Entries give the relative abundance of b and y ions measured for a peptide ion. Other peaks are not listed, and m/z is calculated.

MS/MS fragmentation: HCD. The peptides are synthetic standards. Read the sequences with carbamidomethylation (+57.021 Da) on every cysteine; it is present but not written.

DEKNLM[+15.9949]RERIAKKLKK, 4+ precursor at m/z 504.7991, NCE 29
147.11 361 y1
245.08 150 b2
258.70 53 y4++
275.21 37 y2
388.29 28 y3
396.86 25 b9+++
543.63 50 b13+++
548.67 188 y13+++
581.33 102 b14+++
591.37 670 y14+++
624.03 999 b15+++
634.39 113 y15+++
871.49 52 b14++

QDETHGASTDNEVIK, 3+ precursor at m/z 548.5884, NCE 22
147.11 449 y1
244.09 151 b2
260.20 223 y2
306.12 226 b5++
334.64 112 b6++
359.19 124 y6++
359.27 162 y3
370.15 186 b7++
409.72 466 y7++
413.67 138 b8++
453.23 308 y8++
488.31 170 y4
521.71 53 b10++
585.79 130 y11++
602.35 590 y5
611.24 36 b5
636.31 441 y12++
643.25 226 b12++
692.78 54 b13++
700.84 656 y13++
717.38 976 y6
749.33 54 b14++
758.35 999 y14++
818.43 639 y7
905.46 645 y8
976.49 47 y9
1033.52 185 y10

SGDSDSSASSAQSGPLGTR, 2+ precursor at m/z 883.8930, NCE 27
175.12 121 y1
260.09 210 b3
276.17 93 y2
333.19 431 y3
347.12 125 b4
446.27 26 y4
462.15 300 b5
543.32 276 y5
549.18 195 b6
600.35 560 y6
636.21 118 b7
687.38 657 y7
707.25 187 b8
754.35 28 y16++
794.28 118 b9
815.44 504 y8
881.31 34 b10
886.47 469 y9
952.35 67 b11
973.51 554 y10
1060.54 999 y11
1080.41 93 b12
1131.58 493 y12
1167.44 53 b13
1218.61 340 y13
1224.46 28 b14
1305.64 296 y14
1420.67 113 y15
1434.60 42 b16

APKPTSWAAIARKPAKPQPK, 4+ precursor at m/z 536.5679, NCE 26
147.11 204 y1
169.10 132 b2
244.17 189 y2
297.19 122 b3
383.23 59 y7++
384.71 185 b7++
411.93 45 y11+++
420.22 146 b8++
435.61 197 y12+++
455.74 51 b9++
459.29 335 y13+++
469.28 140 y4
495.29 85 b5
512.28 32 b10++
516.30 41 b15+++
521.32 195 y14+++
525.33 38 y9++
550.33 50 y15+++
559.00 100 b16+++
560.85 249 y10++
582.32 211 b6
616.36 941 y17+++
617.39 496 y11++
634.04 58 b18+++
652.91 999 y12++
659.06 277 y18+++
688.43 555 y13++
689.90 86 b13++
691.41 142 y19+++
768.40 161 b7
781.47 66 y14++
824.99 57 y15++
839.44 76 b8
875.51 42 y16++
924.04 49 y17++

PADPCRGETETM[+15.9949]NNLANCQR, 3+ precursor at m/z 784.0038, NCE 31
169.10 218 b2
175.12 125 y1
284.12 676 b3
303.18 55 y2
381.19 24 y6++
442.19 40 b8++
463.21 143 y3
492.71 64 b9++
557.24 115 b10++
568.75 23 y9++
577.25 448 y4
607.76 115 b11++
648.29 999 y5
681.28 71 b12++
697.31 43 b6
738.30 124 b13++
754.33 46 b7
761.37 447 y6
795.32 199 b14++
851.86 115 b15++
875.42 237 y7
883.37 90 b8
887.38 26 b16++
984.42 83 b9
985.42 63 y16++
989.46 282 y8
1033.94 367 y17++
1091.46 93 y18++
1113.46 192 b10
1126.98 105 y19++
1136.49 55 y9
1214.51 81 b11
1237.54 26 y10
1361.55 32 b12

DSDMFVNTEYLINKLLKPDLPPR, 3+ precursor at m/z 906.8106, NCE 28
175.12 21 y1
203.07 45 b2
318.09 795 b3
347.70 25 y6++
369.22 93 y3
411.75 36 y7++
449.13 314 b4
482.31 436 y4
596.20 390 b5
645.90 83 y11++
694.39 420 y6
695.27 189 b6
702.44 34 y12++
758.98 52 y13++
822.48 104 y7
840.51 161 y14++
905.04 172 y15++
935.57 97 y8
955.56 321 y16++
1012.58 999 y17++
1048.65 36 y9
1062.11 868 y18++
1119.06 53 b19++
1135.65 650 y19++
1201.17 93 y20++
1258.68 51 y21++

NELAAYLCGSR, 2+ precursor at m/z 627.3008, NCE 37
175.12 122 y1
244.09 844 b2
262.15 25 y2
319.17 105 y3
357.18 460 b3
378.18 6 y6++
428.21 58 b4
479.20 218 y4
499.25 16 b5
592.29 291 y5
755.35 468 y6
826.39 766 y7
897.42 999 y8
1010.51 469 y9
1139.55 6 y10

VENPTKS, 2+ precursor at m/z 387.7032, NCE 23
106.05 42 y1
216.63 36 y4++
229.12 908 b2
234.14 248 y2
273.65 47 y5++
335.19 124 y3
343.16 129 b3
432.25 726 y4
546.29 999 y5
675.33 528 y6

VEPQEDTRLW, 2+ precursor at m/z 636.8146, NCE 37
205.10 93 y1
229.12 165 b2
318.18 63 y2
454.23 3 b4
474.28 58 y3
522.76 295 y8++
575.33 999 y4
690.36 292 y5
819.40 654 y6
947.46 524 y7
955.45 9 b8
1044.51 453 y8
1173.55 7 y9

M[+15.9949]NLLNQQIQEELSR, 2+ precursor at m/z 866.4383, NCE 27
175.12 73 y1
262.09 618 b2
262.15 201 y2
375.17 999 b3
375.24 158 y3
488.25 229 b4
504.28 166 y4
565.79 11 y9++
602.30 94 b5
622.82 28 y10++
633.32 211 y5
679.36 22 y11++
730.36 89 b6
735.90 45 y12++
761.38 425 y6
792.92 5 y13++
858.41 217 b7
874.46 296 y7
971.50 53 b8
1002.52 283 y8
1099.56 17 b9
1130.58 246 y9
1228.60 52 b10
1244.62 651 y10
1357.71 379 y11
1470.79 91 y12
1557.76 4 b13
1584.83 8 y13